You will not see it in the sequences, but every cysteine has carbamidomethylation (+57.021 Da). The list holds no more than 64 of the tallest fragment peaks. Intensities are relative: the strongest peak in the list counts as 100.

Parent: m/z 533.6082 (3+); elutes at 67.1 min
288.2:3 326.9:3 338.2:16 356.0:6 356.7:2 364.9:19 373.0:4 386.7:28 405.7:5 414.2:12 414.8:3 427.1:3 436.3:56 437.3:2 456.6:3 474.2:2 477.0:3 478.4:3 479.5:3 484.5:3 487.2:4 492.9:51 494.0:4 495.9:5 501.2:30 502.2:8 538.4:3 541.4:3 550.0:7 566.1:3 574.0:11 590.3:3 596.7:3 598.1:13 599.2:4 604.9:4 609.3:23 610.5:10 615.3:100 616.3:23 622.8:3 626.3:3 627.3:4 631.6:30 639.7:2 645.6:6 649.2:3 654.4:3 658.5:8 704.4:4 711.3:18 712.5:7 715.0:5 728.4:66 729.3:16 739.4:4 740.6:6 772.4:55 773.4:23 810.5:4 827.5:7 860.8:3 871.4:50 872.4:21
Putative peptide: HPGVFAYVLNYYR
Confidence in the match: 99%
Elemental formula: C78H107N19O18
Calculated monoisotopic mass: 1597.8041 Da
Intensity explained: 81%
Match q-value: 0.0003
Order not fixed by the main ion series: H1-G3, F5-A6, Y12-R13
Fragment matches: {"y2": 338.2, "y5++": 364.9, "b7++": 386.7, "y6++": 414.2, "b8++": 436.3, "b9++": 492.9, "y7++": 495.9, "y3": 501.2, "y3 isotope": 502.2, "y9++": 604.9, "b6": 609.3, "b6 isotope": 610.5, "y4": 615.3, "y4 isotope": 616.3, "b11++": 631.6, "y10++": 654.4, "y5-NH3": 711.3, "y5-NH3 isotope": 712.5, "y5": 728.4, "y5 isotope": 729.3, "b7": 772.4, "b7 isotope": 773.4, "y6": 827.5, "b8": 871.4, "b8 isotope": 872.4}

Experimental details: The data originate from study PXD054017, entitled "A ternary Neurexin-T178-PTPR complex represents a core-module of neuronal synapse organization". Species listed for the study: Mus musculus and Rattus norvegicus. Sample details: material: brain membrane fraction; treatment: affinity purification with anti-TAFA2; method: Orbitrap Elite, CID top10. Protein cleavage by trypsin. Fragmented by CID. Fragment m/z values are accurate only to about 0.5.